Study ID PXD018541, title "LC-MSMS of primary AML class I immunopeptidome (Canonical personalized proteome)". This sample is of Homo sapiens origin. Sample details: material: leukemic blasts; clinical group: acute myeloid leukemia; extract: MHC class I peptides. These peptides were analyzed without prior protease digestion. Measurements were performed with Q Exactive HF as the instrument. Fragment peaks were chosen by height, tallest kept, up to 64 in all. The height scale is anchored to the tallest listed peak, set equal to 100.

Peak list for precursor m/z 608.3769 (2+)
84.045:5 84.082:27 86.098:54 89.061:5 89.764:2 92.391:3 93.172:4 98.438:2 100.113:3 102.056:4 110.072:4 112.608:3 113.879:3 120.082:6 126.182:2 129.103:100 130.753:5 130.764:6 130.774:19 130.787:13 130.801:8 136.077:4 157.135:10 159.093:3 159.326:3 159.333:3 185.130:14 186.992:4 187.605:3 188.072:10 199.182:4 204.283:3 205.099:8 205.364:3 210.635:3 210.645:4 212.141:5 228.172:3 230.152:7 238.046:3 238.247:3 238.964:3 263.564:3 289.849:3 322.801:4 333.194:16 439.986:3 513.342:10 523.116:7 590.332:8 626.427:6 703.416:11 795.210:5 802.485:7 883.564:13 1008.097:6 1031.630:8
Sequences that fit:
#1 IATKVLGTVKW | 0.50
#2 LATKVLGTVKW | 0.50
The I/L forms fit the peaks equally well.
Observed mass: 1214.739 Da
Peak identities (first sequence):
  84.08 imm(K-NH3)
  86.10 imm(L/I)
  157.14 a2
  159.09 imm(W)
  185.13 b2
  205.10 y1
  333.19 y2
  513.34 b5
  590.33 y5
  626.43 b6
  703.42 y6
  802.49 y7
  883.56 b9
  1031.63 y9